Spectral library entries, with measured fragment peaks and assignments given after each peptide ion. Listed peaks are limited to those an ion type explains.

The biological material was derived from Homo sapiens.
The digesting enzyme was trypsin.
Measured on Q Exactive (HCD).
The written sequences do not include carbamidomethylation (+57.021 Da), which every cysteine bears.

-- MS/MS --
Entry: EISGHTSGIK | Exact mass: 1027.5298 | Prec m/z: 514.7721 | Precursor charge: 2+
Peak	m/z	RelativeIntensity	assignment
1	74.061	3037	immonium T
2	84.045	1236	immonium E-H2O
3	84.081	9999	immonium K-NH3
4	86.097	5742	immonium L/I
5	101.108	897	immonium K
6	102.055	1573	a_1
7	110.072	9311	immonium H
8	129.102	8983	y_1-H2O
9	130.086	3108	y_1-NH3
10	147.113	3679	y_1
11	215.139	6240	a_2
12	225.124	810	b_2-H2O
13	243.134	483	b_2
14	282.119	483	int(SGH)
15	321.683	643	y_6^2+
16	393.708	788	y_8^2+
17	404.249	712	y_4
18	505.298	1258	y_5
19	506.239	509	b_5-H2O
20	642.359	690	y_6
21	699.375	510	y_7
22	786.408	2324	y_8
Conf.: 0.99

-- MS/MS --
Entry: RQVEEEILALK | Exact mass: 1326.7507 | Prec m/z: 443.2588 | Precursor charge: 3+
Peak	m/z	RelativeIntensity	assignment
1	101.071	2018	immonium Q
2	102.055	6235	immonium E
3	112.087	839	immonium R-NH3
4	129.102	9999	y_1-H2O
5	130.086	2920	y_1-NH3
6	147.113	5156	y_1
7	242.186	870	y_2-H2O
8	260.196	2423	y_2
9	285.166	2297	b_2
10	298.211	953	int(ILA)
11	331.234	2106	y_3
12	356.242	1832	a_3
13	384.234	2462	b_3
14	513.278	1870	b_4
15	557.401	997	y_5
16	642.318	1937	b_5
17	686.442	767	y_6
18	743.364	1072	a_6
19	771.360	2014	b_6
Conf.: 0.99